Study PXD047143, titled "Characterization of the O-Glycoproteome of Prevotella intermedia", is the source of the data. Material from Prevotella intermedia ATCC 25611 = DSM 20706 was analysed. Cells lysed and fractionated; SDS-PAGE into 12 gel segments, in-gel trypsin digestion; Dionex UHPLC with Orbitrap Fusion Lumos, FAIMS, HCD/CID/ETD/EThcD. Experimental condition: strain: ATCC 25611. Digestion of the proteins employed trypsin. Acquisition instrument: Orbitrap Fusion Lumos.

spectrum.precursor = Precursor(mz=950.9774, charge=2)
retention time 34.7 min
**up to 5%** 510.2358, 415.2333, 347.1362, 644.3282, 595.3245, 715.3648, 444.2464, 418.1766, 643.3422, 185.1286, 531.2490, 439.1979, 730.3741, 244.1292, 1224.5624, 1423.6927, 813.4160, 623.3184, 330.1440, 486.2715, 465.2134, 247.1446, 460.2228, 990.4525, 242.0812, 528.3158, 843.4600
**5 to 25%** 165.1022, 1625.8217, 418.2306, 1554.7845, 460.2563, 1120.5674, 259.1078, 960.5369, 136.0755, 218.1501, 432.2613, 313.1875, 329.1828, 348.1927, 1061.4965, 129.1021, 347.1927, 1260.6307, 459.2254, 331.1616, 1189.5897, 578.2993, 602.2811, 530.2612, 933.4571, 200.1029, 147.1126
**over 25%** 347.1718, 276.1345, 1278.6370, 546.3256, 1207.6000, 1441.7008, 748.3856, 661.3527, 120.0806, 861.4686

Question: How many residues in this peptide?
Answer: Length: 17 residues.

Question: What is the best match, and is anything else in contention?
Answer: FQALYASC(cam)VLSN(deam)KAEAK
P(correct): 99%
Runners-up: none close

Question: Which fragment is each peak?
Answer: 347.1718 -> b_3+; 276.1345 -> b_2+; 1278.6370 -> y_12+; 546.3256 -> y_5+; 1207.6000 -> y_11+; 1441.7008 -> y_13+; 748.3856 -> y_7+; 661.3527 -> y_6+; 120.0806 -> immonium F; 861.4686 -> y_8+; 1625.8217 -> y_15+; 418.2306 -> y_4+; 460.2563 -> b_4+; 1120.5674 -> y_10+; 259.1078 -> b_2-NH3+; 960.5369 -> y_9+; 136.0755 -> immonium Y; 218.1501 -> y_2+; 432.2613 -> a_4+; 313.1875 -> internal-QAL; 329.1828 -> y_3-H2O+; 348.1927 -> internal-ALY; 129.1021 -> y_1-H2O+; 347.1927 -> y_3+; 1260.6307 -> y_12-H2O+; 331.1616 -> internal-SN(deam)K; 1189.5897 -> y_11-H2O+; 200.1029 -> internal-QA; 147.1126 -> y_1+; 347.1362 -> internal-SC(cam)V; 644.3282 -> y_6-NH3+; 595.3245 -> a_5+; 444.2464 -> internal-LSN(deam)K; 418.1766 -> internal-ASC(cam)V; 643.3422 -> y_6-H2O+; 185.1286 -> internal-AL; 730.3741 -> y_7-H2O+; 244.1292 -> internal-N(deam)K; 1423.6927 -> y_13-H2O+; 813.4160 -> y_15++; 623.3184 -> b_5+; 330.1440 -> b_3-NH3+; 460.2228 -> internal-SC(cam)VL; 528.3158 -> y_5-H2O+; 843.4600 -> y_8-H2O+

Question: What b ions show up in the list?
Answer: b2, b3, b4 and b5.

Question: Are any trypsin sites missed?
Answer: The sequence shows 1: after K13.

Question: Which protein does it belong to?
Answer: Peptidylprolyl isomerase (CUC04_10135, A0A2G9ID54), residues 190 to 206; number of other genes with the same peptide: 12.